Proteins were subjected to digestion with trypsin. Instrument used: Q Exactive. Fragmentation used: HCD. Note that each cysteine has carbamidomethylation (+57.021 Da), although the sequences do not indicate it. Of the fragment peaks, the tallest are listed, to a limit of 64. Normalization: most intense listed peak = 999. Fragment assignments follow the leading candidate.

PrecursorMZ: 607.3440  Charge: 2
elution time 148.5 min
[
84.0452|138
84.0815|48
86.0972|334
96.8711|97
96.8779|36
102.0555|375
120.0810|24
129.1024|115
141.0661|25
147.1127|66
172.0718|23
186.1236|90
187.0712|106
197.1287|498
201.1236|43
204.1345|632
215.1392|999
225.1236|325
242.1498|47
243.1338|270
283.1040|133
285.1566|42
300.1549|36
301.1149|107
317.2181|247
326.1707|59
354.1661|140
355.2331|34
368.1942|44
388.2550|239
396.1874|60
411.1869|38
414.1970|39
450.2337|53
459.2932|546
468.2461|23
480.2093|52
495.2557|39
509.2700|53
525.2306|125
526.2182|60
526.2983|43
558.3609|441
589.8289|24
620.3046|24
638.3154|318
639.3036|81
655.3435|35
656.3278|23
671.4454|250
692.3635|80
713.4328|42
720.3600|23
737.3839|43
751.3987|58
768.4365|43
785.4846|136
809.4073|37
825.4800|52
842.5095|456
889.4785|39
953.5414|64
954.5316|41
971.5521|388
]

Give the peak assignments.
84.0452 = imm. E-H2O, 84.0815 = imm. K-NH3, 86.0972 = imm. L/I, 102.0555 = a(1), 129.1024 = y(1)-H2O, 147.1127 = y(1), 172.0718 = int GN, 186.1236 = y(2)-H2O, 187.0712 = int EG, 204.1345 = y(2), 215.1392 = a(2), 225.1236 = b(2)-H2O, 242.1498 = int VAA, 243.1338 = b(2), 283.1040 = int EGN-H2O, 285.1566 = int GNL, 300.1549 = int LEG, 301.1149 = int EGN, 317.2181 = y(3), 354.1661 = b(3)-H2O, 355.2331 = int LVAA, 388.2550 = y(4), 411.1869 = b(4)-H2O, 414.1970 = int LEGN, 459.2932 = y(5), 525.2306 = b(5)-H2O, 526.2182 = b(5)-NH3, 558.3609 = y(6), 638.3154 = b(6)-H2O, 639.3036 = b(6)-NH3, 656.3278 = b(6), 671.4454 = y(7), 737.3839 = b(7)-H2O, 785.4846 = y(8), 809.4073 = b(8)-NH3, 825.4800 = y(9)-NH3, 842.5095 = y(9), 953.5414 = y(10)-H2O, 954.5316 = y(10)-NH3, 971.5521 = y(10)

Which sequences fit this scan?
ELEGNLVAAIGK
Confidence: confident

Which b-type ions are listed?
b2 and b6.

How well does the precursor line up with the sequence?
+1.7 ppm, based on a calculated m/z of 607.3430.